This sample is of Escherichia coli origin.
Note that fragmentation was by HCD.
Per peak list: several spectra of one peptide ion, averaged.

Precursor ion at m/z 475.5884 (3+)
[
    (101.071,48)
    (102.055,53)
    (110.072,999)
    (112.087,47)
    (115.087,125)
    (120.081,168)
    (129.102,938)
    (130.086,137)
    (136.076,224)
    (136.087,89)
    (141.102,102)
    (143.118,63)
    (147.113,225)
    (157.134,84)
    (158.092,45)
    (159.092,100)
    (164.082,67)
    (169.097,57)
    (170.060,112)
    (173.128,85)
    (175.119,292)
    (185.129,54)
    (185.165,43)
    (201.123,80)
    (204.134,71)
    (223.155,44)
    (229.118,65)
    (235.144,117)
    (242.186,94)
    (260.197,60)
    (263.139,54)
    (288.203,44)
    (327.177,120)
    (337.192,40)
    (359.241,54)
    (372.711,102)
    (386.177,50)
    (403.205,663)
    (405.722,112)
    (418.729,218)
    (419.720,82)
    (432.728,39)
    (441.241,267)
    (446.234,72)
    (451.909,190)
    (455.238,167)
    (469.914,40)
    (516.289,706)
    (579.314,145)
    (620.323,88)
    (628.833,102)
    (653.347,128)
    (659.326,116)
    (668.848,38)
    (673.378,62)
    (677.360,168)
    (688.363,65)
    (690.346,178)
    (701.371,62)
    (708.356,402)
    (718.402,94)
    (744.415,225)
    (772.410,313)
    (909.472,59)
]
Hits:
1) APGRYNLHLGGNR (99%)
Modified residues: none
Formula: C61H97N23O17
Matched intensity: 51%
Protein's organism: Escherichia coli
Residues the ladder does not order: G3-N6, G10-N12
Peak labels:
  110.07 imm H
  112.09 imm R-NH3
  136.08 imm Y
  141.10 a2+
  158.09 y1-NH3+
  169.10 b2+
  175.12 y1+
  327.18 y6++
  386.18 y4-NH3+
  403.21 y4+
  446.23 b8-H2O++
  451.91 y12+++
  455.24 b8++
  469.91 prec-NH3+++
  516.29 y5+
  620.32 y11-NH3++
  628.83 y11++
  653.35 y6+
  659.33 b6+
  668.85 y12-NH3++
  677.36 y12++
  701.37 int PGRYNL
  744.42 a7+
  772.41 b7+
  909.47 b8+